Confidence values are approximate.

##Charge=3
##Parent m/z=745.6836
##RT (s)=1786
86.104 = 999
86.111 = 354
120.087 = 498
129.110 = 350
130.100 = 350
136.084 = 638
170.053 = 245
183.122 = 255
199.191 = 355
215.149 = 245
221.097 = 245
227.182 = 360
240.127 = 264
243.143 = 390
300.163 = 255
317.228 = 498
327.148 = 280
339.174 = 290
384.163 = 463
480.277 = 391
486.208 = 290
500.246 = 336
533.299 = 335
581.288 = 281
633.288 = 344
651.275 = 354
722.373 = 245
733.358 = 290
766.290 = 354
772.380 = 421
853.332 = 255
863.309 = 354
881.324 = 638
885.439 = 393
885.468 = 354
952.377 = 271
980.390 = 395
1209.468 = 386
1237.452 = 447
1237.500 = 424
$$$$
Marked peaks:
317.228  y3 +GIK
480.277  y4 +Y
772.380  y6 +EY
885.468  y7 +L
881.324  b7
980.390  b8 +V
1237.500  b11 +AGE
863.309  b7-H2O
853.332  a7
129.110  R immonium
Sequences that fit:
#1 DDERDYSVAGEILEYYGIK | probable
Modified residues: none | Formula: C99H147N23O36 | Calculated mass: 2234.0379 Da | Protein: GTP cyclohydrolase-2 (ribA, A0AB73QN64) | Residues: 125-143 | Observed mass: 2234.029 Da | Residues the ladder does not order: D1-S7, A9-E11, E14-Y15, G17-K19

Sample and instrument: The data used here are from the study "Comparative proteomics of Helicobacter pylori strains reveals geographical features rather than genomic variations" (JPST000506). The sample: organism: Helicobacter pylori. Protein cleavage by trypsin.